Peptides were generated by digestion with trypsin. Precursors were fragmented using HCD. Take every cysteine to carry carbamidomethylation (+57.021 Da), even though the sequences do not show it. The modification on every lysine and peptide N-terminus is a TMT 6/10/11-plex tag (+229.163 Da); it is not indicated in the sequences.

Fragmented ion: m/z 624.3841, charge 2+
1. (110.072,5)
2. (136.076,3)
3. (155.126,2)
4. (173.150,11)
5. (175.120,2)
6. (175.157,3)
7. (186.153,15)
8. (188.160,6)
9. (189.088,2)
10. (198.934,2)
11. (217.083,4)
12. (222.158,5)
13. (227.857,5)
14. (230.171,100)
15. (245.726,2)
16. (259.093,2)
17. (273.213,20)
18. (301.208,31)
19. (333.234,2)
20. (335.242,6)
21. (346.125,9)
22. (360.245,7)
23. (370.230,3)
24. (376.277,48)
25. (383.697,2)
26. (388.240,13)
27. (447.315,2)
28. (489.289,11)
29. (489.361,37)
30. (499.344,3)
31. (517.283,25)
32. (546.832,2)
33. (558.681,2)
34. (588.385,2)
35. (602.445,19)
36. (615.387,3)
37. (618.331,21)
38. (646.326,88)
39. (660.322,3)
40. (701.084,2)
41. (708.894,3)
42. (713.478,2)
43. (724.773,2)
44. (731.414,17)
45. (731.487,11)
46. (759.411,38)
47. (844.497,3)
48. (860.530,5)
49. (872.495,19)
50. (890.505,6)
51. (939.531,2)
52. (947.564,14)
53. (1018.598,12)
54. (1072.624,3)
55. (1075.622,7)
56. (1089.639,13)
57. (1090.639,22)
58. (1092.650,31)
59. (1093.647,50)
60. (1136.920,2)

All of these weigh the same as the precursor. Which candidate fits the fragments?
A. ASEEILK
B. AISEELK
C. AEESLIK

The answer is A. For the b and y ions, the match counts are 12 for A, 6 for B and 8 for C.

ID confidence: very high, 99%
Annotated peaks: intact tag (230.171); b_4 (646.326); y_1 (376.277); b_5 (759.411); y_2 (489.361); b_1 (301.208); b_3 (517.283); a_4 (618.331); a_1 (273.213); b_6 (872.495); y_3 (602.445); a_5 (731.414); y_6 (947.564); b_2 (388.240); a_3 (489.289); y_4 (731.487); SEE internal (346.125); a_2 (360.245); y_5 (860.530); SE internal (217.083); a_6 (844.497); b_2-H2O (370.230); SE-CO internal (189.088); EE internal (259.093); y_4-H2O (713.478)